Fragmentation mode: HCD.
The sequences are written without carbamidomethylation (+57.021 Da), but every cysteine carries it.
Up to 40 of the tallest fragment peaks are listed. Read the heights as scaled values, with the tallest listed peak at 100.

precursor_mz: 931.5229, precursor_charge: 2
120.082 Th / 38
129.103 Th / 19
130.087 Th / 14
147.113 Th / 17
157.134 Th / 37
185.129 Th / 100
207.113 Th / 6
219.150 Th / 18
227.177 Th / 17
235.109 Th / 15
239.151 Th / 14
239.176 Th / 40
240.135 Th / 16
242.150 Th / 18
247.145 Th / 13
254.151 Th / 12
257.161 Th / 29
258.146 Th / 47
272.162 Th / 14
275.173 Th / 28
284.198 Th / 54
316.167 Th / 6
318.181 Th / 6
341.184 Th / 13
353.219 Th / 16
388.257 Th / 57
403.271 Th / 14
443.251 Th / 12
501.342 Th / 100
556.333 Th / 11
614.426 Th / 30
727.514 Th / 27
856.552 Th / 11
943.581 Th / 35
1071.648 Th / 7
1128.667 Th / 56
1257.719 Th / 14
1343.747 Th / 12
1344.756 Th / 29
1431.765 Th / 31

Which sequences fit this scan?
LAVFSSQ(deam)GQSELILLQK (99%)

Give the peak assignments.
120.08	immonium F
129.10	y1-H2O
130.09	y1-NH3
147.11	y1
157.13	a2
185.13	b2
207.11	internal-FS-CO
219.15	internal-VF-CO
227.18	internal-LI
235.11	internal-FS
242.15	internal-LQ
247.15	internal-VF
257.16	y2-H2O
258.15	y2-NH3
275.17	y2
284.20	b3
318.18	internal-AVF
388.26	y3
443.25	internal-SELI
501.34	y4
614.43	y5
727.51	y6
856.55	y7
943.58	y8
1071.65	y9
1128.67	y10
1257.72	y11
1344.76	y12
1431.77	y13

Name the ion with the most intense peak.
The signal at m/z 185.129 corresponds to b2, namely the first 2 residues (LA), charge 1+.

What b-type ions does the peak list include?
b2 and b3.

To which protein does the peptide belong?
eIF5-mimic protein 1 (BZW2, Q9Y6E2), residues 329 to 345.

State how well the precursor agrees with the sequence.
Error +6.2 ppm vs. calculated m/z 931.5171.